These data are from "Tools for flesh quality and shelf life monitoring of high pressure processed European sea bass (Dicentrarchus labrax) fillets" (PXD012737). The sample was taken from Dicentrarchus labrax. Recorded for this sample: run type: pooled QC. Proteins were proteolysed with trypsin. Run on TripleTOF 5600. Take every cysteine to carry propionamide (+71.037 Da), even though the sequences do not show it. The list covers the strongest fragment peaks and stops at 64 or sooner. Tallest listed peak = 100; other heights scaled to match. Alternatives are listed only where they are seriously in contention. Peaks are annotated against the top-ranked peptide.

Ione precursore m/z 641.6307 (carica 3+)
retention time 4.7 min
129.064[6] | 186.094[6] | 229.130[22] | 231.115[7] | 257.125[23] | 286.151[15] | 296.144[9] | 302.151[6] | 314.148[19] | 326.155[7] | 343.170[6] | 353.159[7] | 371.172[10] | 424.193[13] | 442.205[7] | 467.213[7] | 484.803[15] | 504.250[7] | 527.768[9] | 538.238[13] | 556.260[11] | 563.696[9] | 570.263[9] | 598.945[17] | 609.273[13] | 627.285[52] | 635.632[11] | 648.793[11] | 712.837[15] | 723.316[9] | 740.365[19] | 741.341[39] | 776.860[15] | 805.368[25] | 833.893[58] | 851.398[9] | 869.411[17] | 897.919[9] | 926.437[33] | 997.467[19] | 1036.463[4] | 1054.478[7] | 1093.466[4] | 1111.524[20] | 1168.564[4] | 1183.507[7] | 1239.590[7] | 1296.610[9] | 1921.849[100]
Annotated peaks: b2 = 129.064; a4 = 229.130; b4 = 257.125; a5 = 286.151; b5 = 314.148; b6-H2O = 353.159; b6 = 371.172; b7-H2O = 424.193; b7 = 442.205; b9-H2O = 538.238; y13++ = 556.260; y6 = 570.263; y24+++ = 598.945; b10-H2O = 609.273; b10 = 627.285; p-H2O+++ = 635.632; y16++ = 648.793; y18++ = 712.837; b12-H2O = 723.316; y8 = 740.365; b12 = 741.341; y20++ = 776.860; y21++ = 805.368; y22++ = 833.893; y9-H2O = 851.398; y9 = 869.411; y24++ = 897.919; y10 = 926.437; y11 = 997.467; b17-H2O = 1036.463; b17 = 1054.478; y13 = 1111.524; b18 = 1183.507; y15 = 1239.590; b19 = 1296.610
Sequence: GAGAGGAGGAGGAGGAGELGGGDHGK
ID confidence: 0.99
Close rivals: nothing close
Modifications: none; Precursor mass error: +3.9 ppm; Matched intensity: 75%; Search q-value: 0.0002; Order not fixed by the main ion series: G1-A2, G3-A4, G9-A10, G21-K26